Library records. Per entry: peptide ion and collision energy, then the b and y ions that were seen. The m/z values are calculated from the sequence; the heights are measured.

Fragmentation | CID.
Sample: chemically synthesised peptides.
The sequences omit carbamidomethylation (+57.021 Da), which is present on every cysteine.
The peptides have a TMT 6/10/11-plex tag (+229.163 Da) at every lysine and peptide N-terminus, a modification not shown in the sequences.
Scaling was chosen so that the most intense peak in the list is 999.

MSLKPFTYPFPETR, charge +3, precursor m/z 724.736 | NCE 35
(276.167) 310 y2,
(361.211) 60 b1,
(448.243) 70 b2,
(459.796) 529 b4++,
(502.262) 60 y4,
(508.322) 20 b5++,
(561.327) 60 b3,
(579.285) 10 y9++,
(581.857) 210 b6++,
(632.380) 230 b7++,
(649.330) 20 y5,
(713.912) 260 b8++,
(746.383) 310 y6,
(762.438) 110 b9++,
(806.440) 50 y11++,
(835.973) 280 b10++,
(862.982) 40 y12++,
(884.499) 30 b11++,
(906.498) 220 y13++,
(909.446) 110 y7,
(918.585) 110 b4,
(949.020) 999 b12++,
(999.544) 110 b13++,
(1010.494) 300 y8,
(1157.563) 20 y9,
(1162.706) 20 b6,
(1254.615) 280 y10,
(1263.754) 30 b7,
(1426.817) 60 b8

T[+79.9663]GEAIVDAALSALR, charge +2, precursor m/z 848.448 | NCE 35
(359.240) 20 y3,
(411.184) 160 b1,
(446.272) 60 y4,
(468.206) 20 b2,
(559.356) 50 y5,
(597.248) 160 b3,
(630.393) 50 y6,
(668.285) 100 b4,
(701.430) 999 y7,
(781.369) 200 b5,
(816.457) 190 y8,
(880.438) 90 b6,
(915.526) 380 y9,
(995.465) 450 b7,
(1028.610) 190 y10,
(1066.502) 40 b8,
(1099.647) 340 y11,
(1137.539) 50 b9,
(1228.690) 60 y12,
(1250.623) 50 b10,
(1285.711) 569 y13,
(1521.776) 20 b13

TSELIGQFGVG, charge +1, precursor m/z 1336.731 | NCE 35
(418.250) 30 b2,
(547.292) 290 b3,
(660.377) 400 b4,
(773.461) 559 b5,
(830.482) 190 b6,
(958.541) 709 b7,
(1105.609) 639 b8,
(1162.631) 509 b9,
(1261.699) 999 b10

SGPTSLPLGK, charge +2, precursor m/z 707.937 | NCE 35
(317.202) 80 b1,
(374.224) 70 b2,
(376.276) 70 y1,
(433.297) 160 y2,
(546.381) 40 y3,
(572.324) 70 b4,
(643.434) 999 y4,
(659.356) 280 b5,
(756.518) 130 y5,
(772.440) 480 b6,
(843.550) 100 y6,
(869.493) 20 b7,
(944.598) 30 y7,
(982.577) 90 b8,
(1039.599) 40 b9,
(1041.651) 120 y8,
(1098.672) 120 y9

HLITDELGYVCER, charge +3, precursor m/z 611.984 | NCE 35
(297.202) 20 b3++,
(304.162) 30 y2,
(347.726) 20 b4++,
(363.666) 50 y5++,
(367.229) 20 b1,
(392.176) 10 y6++,
(405.240) 190 b5++,
(448.718) 100 y7++,
(464.192) 260 y3,
(469.761) 869 b6++,
(480.313) 40 b2,
(513.240) 70 y8++,
(526.303) 999 b7++,
(554.814) 649 b8++,
(563.261) 320 y4,
(570.753) 30 y9++,
(593.397) 230 b3,
(636.345) 360 b9++,
(677.819) 20 y11++,
(685.880) 270 b10++,
(694.445) 40 b4,
(726.324) 330 y5,
(734.361) 20 y12++,
(765.895) 50 b11++,
(783.345) 829 y6,
(809.472) 30 b5,
(830.416) 130 b12++,
(896.429) 90 y7,
(938.514) 100 b6,
(1025.472) 20 y8,
(1051.599) 20 b7,
(1108.620) 30 b8,
(1241.547) 20 y10